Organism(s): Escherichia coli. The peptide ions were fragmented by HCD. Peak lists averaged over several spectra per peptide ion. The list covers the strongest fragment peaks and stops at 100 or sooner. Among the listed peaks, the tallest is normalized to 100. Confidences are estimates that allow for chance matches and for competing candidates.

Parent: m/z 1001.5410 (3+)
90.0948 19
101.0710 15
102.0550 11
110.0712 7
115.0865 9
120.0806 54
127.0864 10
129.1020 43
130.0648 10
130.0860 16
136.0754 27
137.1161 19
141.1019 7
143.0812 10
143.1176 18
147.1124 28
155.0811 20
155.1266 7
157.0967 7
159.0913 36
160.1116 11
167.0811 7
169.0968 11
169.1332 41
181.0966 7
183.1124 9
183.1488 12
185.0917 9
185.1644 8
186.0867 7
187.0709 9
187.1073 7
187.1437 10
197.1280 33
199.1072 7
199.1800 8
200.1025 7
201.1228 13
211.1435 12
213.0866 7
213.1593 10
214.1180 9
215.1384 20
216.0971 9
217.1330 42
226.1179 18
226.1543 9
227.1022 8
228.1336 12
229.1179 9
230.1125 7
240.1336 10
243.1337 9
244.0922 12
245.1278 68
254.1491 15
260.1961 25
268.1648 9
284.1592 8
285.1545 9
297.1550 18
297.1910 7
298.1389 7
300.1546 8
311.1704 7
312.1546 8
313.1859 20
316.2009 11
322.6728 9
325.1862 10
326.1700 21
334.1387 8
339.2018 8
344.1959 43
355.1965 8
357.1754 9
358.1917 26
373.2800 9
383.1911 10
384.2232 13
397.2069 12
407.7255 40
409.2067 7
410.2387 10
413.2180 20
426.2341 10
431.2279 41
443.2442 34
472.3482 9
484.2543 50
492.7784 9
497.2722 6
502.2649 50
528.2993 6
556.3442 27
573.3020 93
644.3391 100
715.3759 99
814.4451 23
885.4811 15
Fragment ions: imm E = 102.0550; imm F = 120.0806; y1-H2O = 129.1020; y1-NH3 = 130.0860; y1 = 147.1124; y3(2+) = 187.1437; y2 = 260.1961; y3 = 373.2800; y4 = 472.3482
Peptide candidates:
- FGVSAAA(me3)AVAVAAGPVEAAEEKTEFDVILK, probability 0.60
- something unlisted, probability 0.40